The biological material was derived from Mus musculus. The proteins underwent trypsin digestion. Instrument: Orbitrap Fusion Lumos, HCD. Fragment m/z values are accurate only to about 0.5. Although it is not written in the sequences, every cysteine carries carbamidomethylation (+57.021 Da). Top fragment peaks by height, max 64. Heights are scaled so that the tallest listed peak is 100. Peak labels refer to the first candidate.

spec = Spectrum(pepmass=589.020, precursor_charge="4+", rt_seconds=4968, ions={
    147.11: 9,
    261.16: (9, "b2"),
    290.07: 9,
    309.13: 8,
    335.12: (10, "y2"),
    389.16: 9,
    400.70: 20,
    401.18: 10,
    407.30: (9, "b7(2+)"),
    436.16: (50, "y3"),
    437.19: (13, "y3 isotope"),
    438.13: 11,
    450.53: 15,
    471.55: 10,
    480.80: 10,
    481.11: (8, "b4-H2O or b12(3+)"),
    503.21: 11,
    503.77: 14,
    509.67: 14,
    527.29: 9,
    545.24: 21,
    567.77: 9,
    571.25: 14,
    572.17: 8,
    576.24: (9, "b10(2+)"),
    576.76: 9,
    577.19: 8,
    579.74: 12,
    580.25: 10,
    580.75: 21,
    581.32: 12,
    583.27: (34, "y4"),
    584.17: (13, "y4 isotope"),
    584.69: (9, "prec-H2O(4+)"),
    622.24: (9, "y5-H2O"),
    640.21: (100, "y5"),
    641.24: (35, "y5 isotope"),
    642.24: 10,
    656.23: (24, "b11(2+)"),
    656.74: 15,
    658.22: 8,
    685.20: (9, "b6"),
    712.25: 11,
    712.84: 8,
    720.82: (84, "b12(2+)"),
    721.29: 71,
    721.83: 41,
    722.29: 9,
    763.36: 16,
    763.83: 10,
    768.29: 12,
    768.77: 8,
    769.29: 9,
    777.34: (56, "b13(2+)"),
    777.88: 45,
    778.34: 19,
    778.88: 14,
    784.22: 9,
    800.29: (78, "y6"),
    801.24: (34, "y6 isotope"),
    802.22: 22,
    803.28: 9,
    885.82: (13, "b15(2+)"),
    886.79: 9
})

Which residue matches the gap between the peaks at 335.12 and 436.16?
A gap of 101.04 fits threonine (T), residue mass 101.05.

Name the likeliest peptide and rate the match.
{"M(ox)IHTGEKPLQCEICGFTCR": "99%"}

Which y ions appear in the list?
y2, y3, y4, y5 and y6.

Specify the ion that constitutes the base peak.
The peak at m/z 640.21 is the ion y5, which here means the last 5 residues (GFTCR), charge 1+.

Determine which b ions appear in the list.
b2, b6, b7, b10, b11, b12, b13 and b15.

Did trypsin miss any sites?
No site was missed.